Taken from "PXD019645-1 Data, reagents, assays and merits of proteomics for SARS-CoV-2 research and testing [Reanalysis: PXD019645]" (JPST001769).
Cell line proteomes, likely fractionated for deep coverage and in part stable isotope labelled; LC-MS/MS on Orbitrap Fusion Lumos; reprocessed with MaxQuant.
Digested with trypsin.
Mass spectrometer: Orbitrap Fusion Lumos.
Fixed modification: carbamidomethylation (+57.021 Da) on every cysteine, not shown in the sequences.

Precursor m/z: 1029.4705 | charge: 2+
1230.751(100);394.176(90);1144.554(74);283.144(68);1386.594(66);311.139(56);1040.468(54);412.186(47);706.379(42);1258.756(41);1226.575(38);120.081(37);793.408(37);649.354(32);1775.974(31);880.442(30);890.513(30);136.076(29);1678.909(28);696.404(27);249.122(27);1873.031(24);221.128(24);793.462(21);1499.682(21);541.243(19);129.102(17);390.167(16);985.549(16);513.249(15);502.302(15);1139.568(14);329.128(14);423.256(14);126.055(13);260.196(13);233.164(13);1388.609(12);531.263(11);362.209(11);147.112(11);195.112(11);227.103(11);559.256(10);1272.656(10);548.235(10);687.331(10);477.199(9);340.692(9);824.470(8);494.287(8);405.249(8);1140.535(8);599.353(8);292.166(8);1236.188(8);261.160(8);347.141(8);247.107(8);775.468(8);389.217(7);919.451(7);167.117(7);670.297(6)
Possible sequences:
1) FYTFICSVCSSGPEYLK - 0.99
Chemical formula: C94H136N20O28S2
Calculated mass: 2056.9274 Da
Mass error: -0.5 ppm
Explained intensity: 59%
Backbone bonds with an ion: 13 of 16
Residues whose order the peaks leave open: F1-Y2, S7-V8, P13-E14
Ion assignments: 120.081 imm(F), 129.102 y1-H2O, 136.076 imm(Y), 147.112 y1, 221.128 internal TF-CO, 227.103 internal PE, 233.164 internal FI-CO, 249.122 internal TF, 260.196 y2, 261.160 internal FI, 283.144 a2, 311.139 b2, 329.128 internal CSV-H2O, 347.141 internal CSV, 362.209 internal TFI, 390.167 internal PEY, 394.176 b3-H2O, 405.249 y3-H2O, 412.186 b3, 423.256 y3, 531.263 a4, 541.243 b4-H2O, 559.256 b4, 649.354 y5, 706.379 y6, 793.408 y7, 880.442 y8, 1040.468 y9, 1226.575 y11, 1386.594 y12, 1499.682 y13